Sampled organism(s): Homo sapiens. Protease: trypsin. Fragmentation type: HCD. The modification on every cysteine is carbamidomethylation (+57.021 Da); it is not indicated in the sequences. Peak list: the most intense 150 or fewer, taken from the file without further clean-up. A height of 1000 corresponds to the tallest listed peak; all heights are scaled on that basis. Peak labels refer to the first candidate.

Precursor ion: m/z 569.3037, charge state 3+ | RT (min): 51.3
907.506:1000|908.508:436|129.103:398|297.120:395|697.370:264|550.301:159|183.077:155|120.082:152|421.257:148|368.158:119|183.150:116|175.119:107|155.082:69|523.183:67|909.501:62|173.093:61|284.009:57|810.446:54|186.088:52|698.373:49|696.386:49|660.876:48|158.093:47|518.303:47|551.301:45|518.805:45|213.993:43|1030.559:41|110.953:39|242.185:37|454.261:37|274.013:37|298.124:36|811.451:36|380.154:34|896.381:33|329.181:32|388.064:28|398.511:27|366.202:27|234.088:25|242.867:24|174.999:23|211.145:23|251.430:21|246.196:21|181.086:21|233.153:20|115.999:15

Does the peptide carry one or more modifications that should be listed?
Yes, modified as follows: deamidation on N6.

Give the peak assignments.
175.119 -> y1; 421.257 -> y3; 550.301 -> y4; 697.370 -> y5; 810.446 -> y6; 907.506 -> y7; 454.261 -> y7++; 518.303 -> y8++; 660.876 -> y11++; 696.386 -> y12++; 158.093 -> y1-NH3; 183.077 -> b2-H2O; 297.120 -> b3-H2O; 368.158 -> b4-H2O; 173.093 -> a2; 183.150 -> PL-CO internal; 186.088 -> AN internal; 211.145 -> PL internal; 120.082 -> immonium F; 298.124 -> b3-H2O isotope; 518.805 -> y8++ isotope; 551.301 -> y4 isotope; 698.373 -> y5 isotope; 811.451 -> y6 isotope; 908.508 -> y7 isotope

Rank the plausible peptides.
  EANAGN[+0.9840]LKPLFEFVR 99%

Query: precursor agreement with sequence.
Calc. m/z 569.3018, error +3.4 ppm.

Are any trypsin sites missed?
It has none.